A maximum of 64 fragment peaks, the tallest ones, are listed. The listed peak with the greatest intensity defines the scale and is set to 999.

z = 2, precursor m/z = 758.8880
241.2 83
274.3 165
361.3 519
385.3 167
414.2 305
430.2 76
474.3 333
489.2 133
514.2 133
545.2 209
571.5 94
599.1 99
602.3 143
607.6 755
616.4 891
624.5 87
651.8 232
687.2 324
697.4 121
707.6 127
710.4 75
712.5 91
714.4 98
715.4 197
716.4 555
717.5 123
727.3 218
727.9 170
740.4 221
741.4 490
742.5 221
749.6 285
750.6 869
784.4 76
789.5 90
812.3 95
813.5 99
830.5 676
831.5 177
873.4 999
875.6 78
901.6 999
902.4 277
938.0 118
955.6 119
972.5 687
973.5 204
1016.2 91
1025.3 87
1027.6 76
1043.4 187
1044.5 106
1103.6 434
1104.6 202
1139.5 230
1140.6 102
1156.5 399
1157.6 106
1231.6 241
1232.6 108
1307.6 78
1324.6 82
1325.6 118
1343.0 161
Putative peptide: WVQMAANNQLSVR [99%]
Theoretical neutral mass: 1515.7616 Da | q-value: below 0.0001 | Neutral mass: 1515.761 Da
Peak labels: 901.6: y8; 616.4: y11^2 or b5; 972.5: y9; 830.5: y7; 716.4: y6; 361.3: y3; 1103.6: y10; 1156.5: b10; 474.3: y4; 687.2: b6; 414.2: b3; 902.4: y8 iso1; 1231.6: y11; 1139.5: b10-NH3; 545.2: b4; 973.5: y9 iso1; 1104.6: y10 iso1; 1043.4: b9; 831.5: y7 iso1; 274.3: y2; 602.3: y5; 717.5: y6 iso1; 1325.6: b12-NH3; 1232.6: y11 iso1; 1044.5: b9 iso1; 1157.6: b10 iso1; 1140.6: b10-NH3 iso1; 1324.6: b12-H2O; 784.4: b7-NH3

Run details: Species in the dataset: Bathymodiolus thermophilus and Bathymodiolus azoricus. The digestion used trypsin. Fragment m/z values are accurate only to about 0.5.